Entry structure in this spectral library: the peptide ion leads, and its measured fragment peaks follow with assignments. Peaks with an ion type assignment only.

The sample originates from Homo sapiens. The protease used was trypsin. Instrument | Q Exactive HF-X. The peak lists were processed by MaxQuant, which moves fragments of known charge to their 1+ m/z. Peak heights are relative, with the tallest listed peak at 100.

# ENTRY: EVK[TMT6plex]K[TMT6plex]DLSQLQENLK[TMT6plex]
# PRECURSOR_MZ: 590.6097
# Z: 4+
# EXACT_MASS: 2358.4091
101.071 20 immonium Q, 102.055 8 a1, 201.124 12 a2, 216.098 7 internal SQ, 229.119 4 b2,
230.171 71 whole tag, 242.150 5 internal QL, 258.109 4 internal QE, 376.277 100 y1, 473.293 6 internal K[TMT6plex]D,
489.361 35 y2, 603.404 35 y3, 714.436 5 y4-H2O, 715.419 11 y4-NH3, 732.447 32 y4,
830.551 14 internal K[TMT6plex]K[TMT6plex]D, 842.496 5 y5-H2O, 843.477 11 y5-NH3, 860.506 7 y5, 925.624 7 b4-H2O,
929.621 9 internal VK[TMT6plex]K[TMT6plex]D, 943.636 16 b4, 1040.652 27 b5-H2O, 1058.663 91 b5, 1143.751 9 a6,
1153.737 10 b6-H2O, 1171.748 46 b6, 1230.786 12 a7, 1240.769 31 b7-H2O, 1258.781 44 b7,
1358.844 45 a8, 1368.827 25 b8-H2O, 1386.839 95 b8, 1471.925 14 a9, 1499.925 19 b9,
1627.980 11 b10
Confidence: 99%

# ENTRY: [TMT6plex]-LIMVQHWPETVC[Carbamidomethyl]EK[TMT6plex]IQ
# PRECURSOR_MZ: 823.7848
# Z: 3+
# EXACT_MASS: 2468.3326
101.071 12 immonium Q, 102.055 4 immonium E, 104.053 3 immonium M, 110.072 100 immonium H, 133.043 3 immonium C(cam),
159.092 34 immonium W, 199.108 6 internal PE-CO, 201.124 4 internal TV, 227.103 7 internal PE, 228.135 4 internal VQ,
230.171 58 whole tag, 296.152 6 internal HW-CO, 310.142 6 internal PET-H2O, 315.261 4 a1, 324.147 4 internal HW,
328.151 6 internal PET, 343.256 14 b1, 456.340 15 b2, 587.381 34 b3, 617.421 9 y3,
647.340 3 internal C[Carbamidomethyl]EK[TMT6plex], 658.456 3 a4, 686.450 35 b4, 746.463 5 y4, 786.514 7 a5,
814.509 63 b5, 906.496 12 y5, 923.573 8 a6, 951.568 20 b6, 1005.565 4 y6,
1106.611 6 y7, 1109.652 4 a7, 1137.650 4 b7, 1332.708 22 y9
Confidence: 99%

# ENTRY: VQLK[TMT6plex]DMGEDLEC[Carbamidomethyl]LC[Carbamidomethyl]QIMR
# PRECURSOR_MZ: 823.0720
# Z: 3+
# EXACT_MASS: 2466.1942
101.071 17 immonium Q, 102.055 12 immonium E, 104.053 19 immonium M, 133.043 14 immonium C(cam), 158.093 10 y1-NH3,
175.119 58 y1, 211.108 18 b2-NH3, 228.135 38 b2, 230.171 100 whole tag, 302.099 10 internal GED,
306.161 17 y2, 402.182 10 internal LC[Carbamidomethyl]Q, 419.245 8 y3, 547.304 8 y4, 586.378 21 internal LK[TMT6plex]D,
599.409 7 internal QLK[TMT6plex], 698.478 8 b4, 707.335 30 y5, 714.437 12 internal QLK[TMT6plex]D, 813.506 16 b5,
820.418 19 y6, 980.450 39 y7, 1109.493 27 y8, 1222.576 17 y9, 1245.635 11 b9,
1337.604 11 y10, 1523.670 13 y12
Confidence: 99%